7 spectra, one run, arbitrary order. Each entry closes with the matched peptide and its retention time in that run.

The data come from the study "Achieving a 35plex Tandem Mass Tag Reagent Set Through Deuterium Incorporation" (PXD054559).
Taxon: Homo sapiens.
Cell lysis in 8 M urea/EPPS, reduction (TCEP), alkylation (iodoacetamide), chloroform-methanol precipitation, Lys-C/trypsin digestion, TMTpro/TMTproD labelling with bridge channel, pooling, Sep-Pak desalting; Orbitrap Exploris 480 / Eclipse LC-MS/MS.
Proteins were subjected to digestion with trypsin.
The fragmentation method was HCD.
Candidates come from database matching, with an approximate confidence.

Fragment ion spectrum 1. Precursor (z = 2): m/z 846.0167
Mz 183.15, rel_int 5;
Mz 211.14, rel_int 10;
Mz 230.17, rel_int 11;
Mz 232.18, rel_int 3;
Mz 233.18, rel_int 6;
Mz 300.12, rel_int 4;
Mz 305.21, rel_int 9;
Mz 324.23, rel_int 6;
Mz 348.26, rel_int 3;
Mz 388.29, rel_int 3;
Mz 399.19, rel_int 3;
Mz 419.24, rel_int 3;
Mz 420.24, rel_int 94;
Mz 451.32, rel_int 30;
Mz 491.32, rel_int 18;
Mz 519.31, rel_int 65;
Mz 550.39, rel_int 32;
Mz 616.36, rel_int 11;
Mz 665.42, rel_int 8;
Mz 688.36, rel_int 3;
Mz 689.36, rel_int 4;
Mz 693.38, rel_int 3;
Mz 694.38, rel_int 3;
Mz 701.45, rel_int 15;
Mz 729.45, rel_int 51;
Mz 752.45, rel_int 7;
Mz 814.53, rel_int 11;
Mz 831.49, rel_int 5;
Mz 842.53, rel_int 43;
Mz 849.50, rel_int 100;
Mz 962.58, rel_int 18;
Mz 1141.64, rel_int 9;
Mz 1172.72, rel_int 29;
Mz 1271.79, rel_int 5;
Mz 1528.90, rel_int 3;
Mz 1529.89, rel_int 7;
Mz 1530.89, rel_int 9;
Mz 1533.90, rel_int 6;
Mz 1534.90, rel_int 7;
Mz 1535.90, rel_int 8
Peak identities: 451.32 = y_1 +K(tmtpro), 550.39 = y_2 +V, 665.42 = y_3 +D, 752.45 = y_4 +S, 849.50 = y_5 +P, 962.58 = y_6 +L, 1172.72 = y_8 +PL, 1271.79 = y_9 +V, 420.24 = b_1 +(tmtpro)-D, 519.31 = b_2 +V, 616.36 = b_3 +P, 729.45 = b_4 +L, 842.53 = b_5 +L, 1141.64 = b_8 +PSD, 831.49 = y_5-H2O, 491.32 = a_2, 701.45 = a_4, 814.53 = a_5, 183.15 = int(PL-CO), 211.14 = int(PL), 300.12 = int(PSD), 324.23 = int(PLL), 399.19 = int(PSDV), 305.21 = intact tag
Putative peptide: (tmtpro)-DVPLLPSDVK(tmtpro)
Confidence: very high
Recorded at 65.5 min

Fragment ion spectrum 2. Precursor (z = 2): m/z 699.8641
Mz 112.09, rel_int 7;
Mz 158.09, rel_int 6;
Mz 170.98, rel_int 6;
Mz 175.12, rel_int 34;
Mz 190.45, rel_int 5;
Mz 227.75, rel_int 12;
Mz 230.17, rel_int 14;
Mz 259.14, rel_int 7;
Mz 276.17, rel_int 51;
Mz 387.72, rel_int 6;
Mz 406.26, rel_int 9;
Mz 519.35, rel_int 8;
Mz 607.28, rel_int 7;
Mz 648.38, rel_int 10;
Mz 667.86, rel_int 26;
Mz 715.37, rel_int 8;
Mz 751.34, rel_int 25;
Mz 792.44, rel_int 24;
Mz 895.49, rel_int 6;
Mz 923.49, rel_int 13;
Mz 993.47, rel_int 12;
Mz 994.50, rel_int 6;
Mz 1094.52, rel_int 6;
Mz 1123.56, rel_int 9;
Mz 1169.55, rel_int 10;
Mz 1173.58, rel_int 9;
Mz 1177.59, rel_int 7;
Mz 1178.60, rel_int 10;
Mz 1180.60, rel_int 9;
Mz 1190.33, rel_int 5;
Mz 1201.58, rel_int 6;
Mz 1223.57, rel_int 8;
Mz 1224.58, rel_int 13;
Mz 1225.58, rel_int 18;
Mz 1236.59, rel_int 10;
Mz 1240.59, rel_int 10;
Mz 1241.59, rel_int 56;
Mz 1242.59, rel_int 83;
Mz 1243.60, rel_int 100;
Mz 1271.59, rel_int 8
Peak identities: 175.12 = y_1 +R, 276.17 = y_2 +T, 607.28 = y_5 +MAE, 751.34 = y_7 +SG, 993.47 = y_9 +LE, 406.26 = b_1 +(tmtpro)-T, 519.35 = b_2 +L, 648.38 = b_3 +E, 792.44 = b_5 +SG, 923.49 = b_6 +M, 994.50 = b_7 +A, 1123.56 = b_8 +E, 158.09 = y_1-NH3, 259.14 = y_2-NH3, 895.49 = a_6, 112.09 = imm. R-NH3
Putative peptide: (tmtpro)-TLESGMAETR
Confidence: very high
Recorded at 19.1 min

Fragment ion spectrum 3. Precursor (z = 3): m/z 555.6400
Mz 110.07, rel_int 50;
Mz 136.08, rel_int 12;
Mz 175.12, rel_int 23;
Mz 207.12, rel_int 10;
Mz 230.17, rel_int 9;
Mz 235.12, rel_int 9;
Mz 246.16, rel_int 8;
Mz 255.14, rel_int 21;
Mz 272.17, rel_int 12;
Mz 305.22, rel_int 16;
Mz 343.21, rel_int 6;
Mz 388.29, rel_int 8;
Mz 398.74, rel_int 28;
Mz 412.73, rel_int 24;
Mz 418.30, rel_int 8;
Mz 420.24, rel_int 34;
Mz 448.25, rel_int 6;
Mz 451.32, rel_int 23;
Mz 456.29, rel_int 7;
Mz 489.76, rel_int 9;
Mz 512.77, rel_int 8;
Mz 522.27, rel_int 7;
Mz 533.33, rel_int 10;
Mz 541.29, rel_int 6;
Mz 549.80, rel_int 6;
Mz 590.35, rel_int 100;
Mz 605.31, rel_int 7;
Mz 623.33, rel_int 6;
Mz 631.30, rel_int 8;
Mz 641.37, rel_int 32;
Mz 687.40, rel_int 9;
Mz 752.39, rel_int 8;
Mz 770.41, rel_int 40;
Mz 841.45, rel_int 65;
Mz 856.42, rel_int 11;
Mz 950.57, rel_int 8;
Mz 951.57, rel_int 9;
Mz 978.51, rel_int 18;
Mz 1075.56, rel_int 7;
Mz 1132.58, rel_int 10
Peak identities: 175.12 = y_1 +R, 272.17 = y_2 +P, 343.21 = y_3 +A, 456.29 = y_4 +L, 641.37 = y_6 +GQ, 770.41 = y_7 +E, 841.45 = y_8 +A, 978.51 = y_9 +H, 489.76 = y_9++, 1075.56 = y_10 +P, 1132.58 = y_11 +G, 623.33 = y_12++ +L, 420.24 = b_1 +(tmtpro)-D, 533.33 = b_2 +L, 590.35 = b_3 +G, 687.40 = b_4 +P, 412.73 = b_5++ +H, 448.25 = b_6++ +A, 512.77 = b_7++ +E, 541.29 = b_8++ +G, 605.31 = b_9++ +Q, 255.14 = y_2-NH3, 207.12 = int(PH-CO), 235.12 = int(PH), 110.07 = imm. H, 305.22 = intact tag
Putative peptide: (tmtpro)-DLGPHAEGQLAPR
Confidence: very high
Recorded at 21.5 min

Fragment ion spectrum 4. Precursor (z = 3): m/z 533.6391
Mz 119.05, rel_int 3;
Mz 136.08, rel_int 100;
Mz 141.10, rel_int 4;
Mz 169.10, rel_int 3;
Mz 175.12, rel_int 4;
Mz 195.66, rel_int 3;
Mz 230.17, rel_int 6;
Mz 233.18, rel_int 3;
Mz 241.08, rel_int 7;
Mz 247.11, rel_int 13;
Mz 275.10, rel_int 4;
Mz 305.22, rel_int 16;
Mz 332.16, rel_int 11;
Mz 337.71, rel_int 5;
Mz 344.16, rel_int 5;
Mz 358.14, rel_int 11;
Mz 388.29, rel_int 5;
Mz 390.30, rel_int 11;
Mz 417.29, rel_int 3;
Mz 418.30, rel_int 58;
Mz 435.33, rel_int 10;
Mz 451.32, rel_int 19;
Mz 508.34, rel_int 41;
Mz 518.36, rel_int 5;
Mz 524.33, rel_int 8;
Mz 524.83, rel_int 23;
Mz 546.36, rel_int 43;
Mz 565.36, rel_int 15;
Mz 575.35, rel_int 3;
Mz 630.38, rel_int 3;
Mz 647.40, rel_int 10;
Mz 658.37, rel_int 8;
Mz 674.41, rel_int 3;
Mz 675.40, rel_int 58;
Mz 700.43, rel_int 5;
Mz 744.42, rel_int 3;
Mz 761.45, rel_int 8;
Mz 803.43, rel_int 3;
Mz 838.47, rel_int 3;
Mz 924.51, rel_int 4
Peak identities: 451.32 = y_1 +K(tmtpro), 418.30 = b_1 +(tmtpro)-L, 546.36 = b_2 +Q, 761.45 = b_4 +QS, 744.42 = b_4-NH3, 390.30 = a_1, 518.36 = a_2, 136.08 = imm. Y, 305.22 = intact tag
Putative peptide: (tmtpro)-LQQSSYHK(tmtpro)
Confidence: high
Recorded at 35.8 min

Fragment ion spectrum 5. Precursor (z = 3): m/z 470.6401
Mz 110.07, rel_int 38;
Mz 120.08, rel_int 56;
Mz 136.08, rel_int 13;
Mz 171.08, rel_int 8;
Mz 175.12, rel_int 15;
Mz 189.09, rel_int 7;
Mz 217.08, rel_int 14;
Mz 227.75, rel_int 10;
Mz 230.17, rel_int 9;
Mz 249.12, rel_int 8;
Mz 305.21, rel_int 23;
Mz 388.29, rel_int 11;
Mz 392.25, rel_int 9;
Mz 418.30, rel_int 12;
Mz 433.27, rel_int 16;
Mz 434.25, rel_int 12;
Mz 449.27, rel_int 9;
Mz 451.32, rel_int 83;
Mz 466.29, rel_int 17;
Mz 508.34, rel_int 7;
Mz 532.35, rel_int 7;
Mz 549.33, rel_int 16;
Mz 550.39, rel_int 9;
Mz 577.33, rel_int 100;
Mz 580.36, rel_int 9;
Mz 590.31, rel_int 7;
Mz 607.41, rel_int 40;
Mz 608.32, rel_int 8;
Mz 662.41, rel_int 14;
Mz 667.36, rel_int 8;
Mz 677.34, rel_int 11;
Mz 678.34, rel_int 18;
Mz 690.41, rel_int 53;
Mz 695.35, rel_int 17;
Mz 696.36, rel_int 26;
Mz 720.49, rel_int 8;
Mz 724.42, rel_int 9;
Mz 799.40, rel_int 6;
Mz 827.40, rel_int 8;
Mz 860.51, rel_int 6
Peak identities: 451.32 = y_1 +K(tmtpro), 550.39 = y_2 +V, 607.41 = y_3 +G, 720.49 = y_4 +L, 392.25 = b_1 +(tmtpro)-S, 449.27 = b_2 +G, 577.33 = b_3 +Q, 690.41 = b_4 +L, 860.51 = b_6 +LG, 549.33 = a_3, 662.41 = a_4, 305.21 = intact tag
Putative peptide: (tmtpro)-SGQLLGVK(tmtpro)
Confidence: high
Recorded at 41.7 min

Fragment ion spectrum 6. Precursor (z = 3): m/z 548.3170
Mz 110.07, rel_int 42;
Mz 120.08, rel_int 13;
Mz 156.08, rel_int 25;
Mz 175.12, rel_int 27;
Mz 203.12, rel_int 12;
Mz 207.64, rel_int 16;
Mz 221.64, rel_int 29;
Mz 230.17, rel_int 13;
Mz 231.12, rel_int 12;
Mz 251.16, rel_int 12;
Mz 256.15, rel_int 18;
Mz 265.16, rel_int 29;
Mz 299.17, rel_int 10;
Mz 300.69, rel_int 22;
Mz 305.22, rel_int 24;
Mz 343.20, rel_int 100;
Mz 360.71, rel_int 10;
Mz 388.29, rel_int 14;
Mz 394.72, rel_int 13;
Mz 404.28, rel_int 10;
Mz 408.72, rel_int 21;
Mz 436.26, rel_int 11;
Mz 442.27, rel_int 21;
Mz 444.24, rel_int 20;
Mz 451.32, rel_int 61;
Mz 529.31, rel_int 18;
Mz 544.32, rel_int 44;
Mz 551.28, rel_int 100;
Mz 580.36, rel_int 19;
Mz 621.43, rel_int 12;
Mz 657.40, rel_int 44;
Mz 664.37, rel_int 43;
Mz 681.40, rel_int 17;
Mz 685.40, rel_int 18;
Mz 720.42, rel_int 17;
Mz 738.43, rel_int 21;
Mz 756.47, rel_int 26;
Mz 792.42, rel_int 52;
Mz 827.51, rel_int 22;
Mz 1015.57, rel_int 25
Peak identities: 175.12 = y_1 +R, 544.32 = y_5, 657.40 = y_6 +L, 756.47 = y_7 +V, 827.51 = y_8 +A, 1015.57 = y_10 +GM, 442.27 = b_1 +(tmtpro)-H, 221.64 = b_1++, 529.31 = b_2 +S, 265.16 = b_2++, 685.40 = b_4 +VG, 343.20 = b_4++, 408.72 = b_5++ +M, 444.24 = b_6++ +A, 256.15 = b_2-H2O++, 299.17 = int(LGQ), 110.07 = imm. H, 305.22 = intact tag
Putative peptide: (tmtpro)-HSVGMAVLGQLAR
Confidence: very high
Recorded at 51.8 min

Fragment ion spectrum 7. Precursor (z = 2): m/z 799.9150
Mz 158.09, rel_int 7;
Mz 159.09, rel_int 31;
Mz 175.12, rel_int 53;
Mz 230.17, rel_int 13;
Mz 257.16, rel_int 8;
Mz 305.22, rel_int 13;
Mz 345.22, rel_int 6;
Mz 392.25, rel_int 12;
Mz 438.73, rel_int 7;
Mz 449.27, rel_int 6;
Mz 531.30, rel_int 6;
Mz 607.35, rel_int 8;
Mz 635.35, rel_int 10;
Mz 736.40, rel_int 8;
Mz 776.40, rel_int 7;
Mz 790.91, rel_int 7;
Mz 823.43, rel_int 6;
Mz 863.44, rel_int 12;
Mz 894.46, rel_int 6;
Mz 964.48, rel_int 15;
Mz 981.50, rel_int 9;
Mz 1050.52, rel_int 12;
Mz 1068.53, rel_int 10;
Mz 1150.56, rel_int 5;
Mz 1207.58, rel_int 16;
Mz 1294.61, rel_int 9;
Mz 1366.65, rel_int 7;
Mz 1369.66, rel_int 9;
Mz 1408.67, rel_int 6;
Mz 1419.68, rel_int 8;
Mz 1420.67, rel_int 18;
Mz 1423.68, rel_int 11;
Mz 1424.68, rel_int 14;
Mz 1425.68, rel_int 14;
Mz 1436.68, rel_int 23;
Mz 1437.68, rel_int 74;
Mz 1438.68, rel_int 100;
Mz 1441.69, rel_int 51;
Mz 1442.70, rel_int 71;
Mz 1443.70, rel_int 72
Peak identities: 175.12 = y_1 +R, 345.22 = y_3 +AV, 531.30 = y_4 +W, 776.40 = y_7 +ASS, 863.44 = y_8 +S, 964.48 = y_9 +T, 1150.56 = y_10 +W, 1207.58 = y_11 +G, 392.25 = b_1 +(tmtpro)-S, 449.27 = b_2 +G, 635.35 = b_3 +W, 736.40 = b_4 +T, 823.43 = b_5 +S, 894.46 = b_6 +A, 981.50 = b_7 +S, 1068.53 = b_8 +S, 158.09 = y_1-NH3, 257.16 = y_2-NH3, 1050.52 = b_8-H2O, 607.35 = a_3, 790.91 = parent-H2O++, 159.09 = imm. W, 305.22 = intact tag
Putative peptide: (tmtpro)-SGWTSASSWAVR
Confidence: very high
Recorded at 45.5 min